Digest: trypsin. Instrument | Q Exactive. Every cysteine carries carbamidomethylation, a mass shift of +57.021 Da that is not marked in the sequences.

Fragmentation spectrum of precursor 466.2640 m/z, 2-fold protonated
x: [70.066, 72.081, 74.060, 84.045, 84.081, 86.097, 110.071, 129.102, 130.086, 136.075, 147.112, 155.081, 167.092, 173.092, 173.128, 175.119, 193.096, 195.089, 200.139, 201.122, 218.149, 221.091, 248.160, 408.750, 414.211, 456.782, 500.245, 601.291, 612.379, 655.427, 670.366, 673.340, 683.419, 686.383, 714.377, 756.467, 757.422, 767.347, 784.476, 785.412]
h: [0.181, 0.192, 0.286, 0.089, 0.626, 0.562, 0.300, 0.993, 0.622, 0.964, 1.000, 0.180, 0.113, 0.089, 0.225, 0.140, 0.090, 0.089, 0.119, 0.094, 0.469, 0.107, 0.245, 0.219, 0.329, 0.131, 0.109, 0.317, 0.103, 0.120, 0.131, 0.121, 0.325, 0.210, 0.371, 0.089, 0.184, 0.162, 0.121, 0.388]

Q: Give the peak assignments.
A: 72.081 [imm. V], 74.060 [imm. T], 84.045 [imm. E-H2O], 84.081 [imm. K-NH3], 86.097 [imm. L/I], 129.102 [y1-H2O], 130.086 [y1-NH3], 147.112 [y1], 200.139 [y2-H2O], 201.122 [y2-NH3], 218.149 [y2], 408.750 [y7^2], 500.245 [b4], 601.291 [b5], 686.383 [a6], 714.377 [b6], 757.422 [a7], 785.412 [b7]

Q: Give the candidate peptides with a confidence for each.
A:
#1 DRVETLAK | 99%

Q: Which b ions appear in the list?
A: b4, b5, b6 and b7.